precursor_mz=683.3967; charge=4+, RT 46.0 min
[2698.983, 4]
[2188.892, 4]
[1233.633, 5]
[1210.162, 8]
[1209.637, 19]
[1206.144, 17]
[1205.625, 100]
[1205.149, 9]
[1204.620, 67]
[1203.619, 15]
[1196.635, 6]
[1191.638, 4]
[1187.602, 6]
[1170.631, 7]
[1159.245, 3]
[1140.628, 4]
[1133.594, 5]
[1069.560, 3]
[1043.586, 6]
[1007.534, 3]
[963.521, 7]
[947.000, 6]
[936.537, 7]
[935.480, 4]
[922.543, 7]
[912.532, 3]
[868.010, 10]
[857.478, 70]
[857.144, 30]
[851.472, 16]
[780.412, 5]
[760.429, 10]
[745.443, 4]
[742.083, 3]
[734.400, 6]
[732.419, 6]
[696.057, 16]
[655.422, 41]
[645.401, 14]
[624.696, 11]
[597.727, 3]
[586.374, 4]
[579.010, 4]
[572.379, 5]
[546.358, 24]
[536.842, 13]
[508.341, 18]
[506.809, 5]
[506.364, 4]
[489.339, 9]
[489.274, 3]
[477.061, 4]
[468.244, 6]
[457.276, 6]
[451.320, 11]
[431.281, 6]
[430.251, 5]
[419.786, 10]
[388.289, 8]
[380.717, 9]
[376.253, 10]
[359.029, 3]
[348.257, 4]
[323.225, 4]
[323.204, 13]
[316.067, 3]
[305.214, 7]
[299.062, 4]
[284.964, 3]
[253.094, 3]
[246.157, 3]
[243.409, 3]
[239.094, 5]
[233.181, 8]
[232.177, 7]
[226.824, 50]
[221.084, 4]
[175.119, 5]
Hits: no confident match

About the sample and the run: Digestion enzyme: trypsin. Instrument of acquisition: Orbitrap Fusion Lumos.